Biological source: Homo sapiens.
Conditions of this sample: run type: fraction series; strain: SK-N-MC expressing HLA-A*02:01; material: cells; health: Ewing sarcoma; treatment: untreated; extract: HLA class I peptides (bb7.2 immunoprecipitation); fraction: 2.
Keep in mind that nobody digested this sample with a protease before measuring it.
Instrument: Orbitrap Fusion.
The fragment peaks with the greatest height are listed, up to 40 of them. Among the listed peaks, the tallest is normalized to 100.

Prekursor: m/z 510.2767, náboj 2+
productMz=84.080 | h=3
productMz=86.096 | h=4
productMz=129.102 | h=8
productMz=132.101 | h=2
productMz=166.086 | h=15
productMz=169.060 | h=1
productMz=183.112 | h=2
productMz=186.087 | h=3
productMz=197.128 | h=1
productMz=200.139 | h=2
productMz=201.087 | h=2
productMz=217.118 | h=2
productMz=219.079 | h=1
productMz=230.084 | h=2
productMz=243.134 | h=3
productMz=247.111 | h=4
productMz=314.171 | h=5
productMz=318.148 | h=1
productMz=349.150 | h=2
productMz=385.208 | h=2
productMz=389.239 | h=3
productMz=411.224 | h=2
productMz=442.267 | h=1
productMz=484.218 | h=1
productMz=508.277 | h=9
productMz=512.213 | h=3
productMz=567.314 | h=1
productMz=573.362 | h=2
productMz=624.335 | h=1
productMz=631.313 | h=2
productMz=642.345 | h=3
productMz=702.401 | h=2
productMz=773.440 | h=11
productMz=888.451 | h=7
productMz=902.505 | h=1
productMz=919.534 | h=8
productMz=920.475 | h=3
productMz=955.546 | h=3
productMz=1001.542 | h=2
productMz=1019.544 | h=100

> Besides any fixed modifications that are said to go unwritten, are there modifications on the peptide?
Yes. Mods: oxidation on M2.

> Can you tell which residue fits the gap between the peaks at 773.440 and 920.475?
The gap amounts to 147.035; the matching residue is methionine (M) with oxidation at residue mass 147.035.

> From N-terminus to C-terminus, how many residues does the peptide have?
Length: 9 residues.

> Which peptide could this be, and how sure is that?
VM[Oxidation]AELAKEL (very high)

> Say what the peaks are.
132.101: y1, 389.239: y3, 573.362: y5, 702.401: y6, 773.440: y7, 920.475: y8, 247.111: b2, 318.148: b3, 631.313: b6, 888.451: b8, 243.134: y2-H2O, 442.267: y4-H2O, 183.112: b2-CH4SO, 567.314: b6-CH4SO, 1019.544: prec, 84.080: imm. K-NH3, 86.096: imm. L/I
Looks chimeric with: GQYYPPPPT (2+), giving 186.087: b2, 217.118: y2, 314.171: y3, 349.150: b3, 411.224: y4, 508.277: y5, 512.213: b4